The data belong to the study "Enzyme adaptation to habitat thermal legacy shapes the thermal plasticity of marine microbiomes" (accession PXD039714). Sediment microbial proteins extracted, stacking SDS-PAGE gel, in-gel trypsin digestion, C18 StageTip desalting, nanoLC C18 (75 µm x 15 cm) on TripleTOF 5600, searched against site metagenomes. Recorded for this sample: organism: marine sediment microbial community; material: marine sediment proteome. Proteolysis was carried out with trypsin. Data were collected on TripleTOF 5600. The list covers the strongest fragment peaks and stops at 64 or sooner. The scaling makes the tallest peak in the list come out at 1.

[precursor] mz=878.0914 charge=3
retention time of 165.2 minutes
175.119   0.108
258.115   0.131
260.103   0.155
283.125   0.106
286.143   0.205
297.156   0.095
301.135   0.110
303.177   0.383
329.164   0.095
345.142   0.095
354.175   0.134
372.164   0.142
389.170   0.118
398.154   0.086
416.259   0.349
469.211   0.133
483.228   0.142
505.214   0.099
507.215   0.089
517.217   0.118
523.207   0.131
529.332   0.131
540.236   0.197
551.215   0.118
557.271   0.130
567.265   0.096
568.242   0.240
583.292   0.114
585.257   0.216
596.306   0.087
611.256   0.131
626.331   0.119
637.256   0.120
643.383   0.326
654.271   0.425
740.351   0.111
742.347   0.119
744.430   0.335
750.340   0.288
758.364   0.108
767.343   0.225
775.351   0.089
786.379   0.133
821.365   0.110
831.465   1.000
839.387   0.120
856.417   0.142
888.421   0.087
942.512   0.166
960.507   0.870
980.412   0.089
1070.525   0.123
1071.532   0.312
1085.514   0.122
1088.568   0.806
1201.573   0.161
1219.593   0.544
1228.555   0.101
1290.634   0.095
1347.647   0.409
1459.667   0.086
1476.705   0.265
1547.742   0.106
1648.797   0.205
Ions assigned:
175.119	y1
260.103	int MQ
303.177	y2
416.259	y3
568.242	b6-NH3
585.257	b6
643.383	y5
654.271	b7-H2O
744.430	y6
831.465	y7
839.387	b9-NH3
856.417	b9
942.512	y8-H2O
960.507	y8
1071.532	y9-NH3
1085.514	b11
1088.568	y9
1219.593	y10
1290.634	y11
1347.647	y12
1459.667	y13-NH3
1476.705	y13
1547.742	y14
1648.797	y15
Peptide: NANDGISIAQTAEGAMQESTNILQR, 99%
Modified residues: none | Formula: C106H178N34O42S | Calculated mass: 2631.2559 Da | Matched intensity: 61% | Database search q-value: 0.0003 | Measured neutral mass: 2631.252 Da | Stretches of unproven order: N1-I6, S7-A9, N21-I22